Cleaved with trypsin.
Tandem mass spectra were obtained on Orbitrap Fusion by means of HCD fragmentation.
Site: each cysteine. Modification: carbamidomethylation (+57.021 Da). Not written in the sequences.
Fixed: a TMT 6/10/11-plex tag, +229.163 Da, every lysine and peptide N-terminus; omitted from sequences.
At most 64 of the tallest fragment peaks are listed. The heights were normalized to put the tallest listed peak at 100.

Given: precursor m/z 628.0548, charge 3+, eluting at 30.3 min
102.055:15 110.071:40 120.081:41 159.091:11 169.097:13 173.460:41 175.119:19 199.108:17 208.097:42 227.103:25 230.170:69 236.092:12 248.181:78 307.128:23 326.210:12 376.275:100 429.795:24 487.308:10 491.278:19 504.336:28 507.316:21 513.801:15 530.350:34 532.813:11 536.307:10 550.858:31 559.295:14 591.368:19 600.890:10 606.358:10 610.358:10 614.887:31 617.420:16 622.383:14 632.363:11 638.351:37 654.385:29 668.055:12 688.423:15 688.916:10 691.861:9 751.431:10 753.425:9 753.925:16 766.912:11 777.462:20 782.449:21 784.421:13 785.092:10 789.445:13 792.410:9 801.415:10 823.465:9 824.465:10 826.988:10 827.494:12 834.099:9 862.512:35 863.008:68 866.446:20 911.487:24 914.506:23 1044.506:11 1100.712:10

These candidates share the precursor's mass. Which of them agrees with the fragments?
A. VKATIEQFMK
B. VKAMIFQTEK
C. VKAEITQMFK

Answer A: VKATIEQFMK.

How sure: confident
Identified fragments: Imm-E 102.06, Imm-F 120.08, intact tag 230.17, y1 376.28, b4^2 429.80, y2 507.32, internal-KAT 530.35, b6^2 550.86, b7^2 614.89, prec-17^3 622.38, y3 654.39, b8^2 688.42, y9^2 777.46, y4 782.45, y5 911.49, b6 1100.71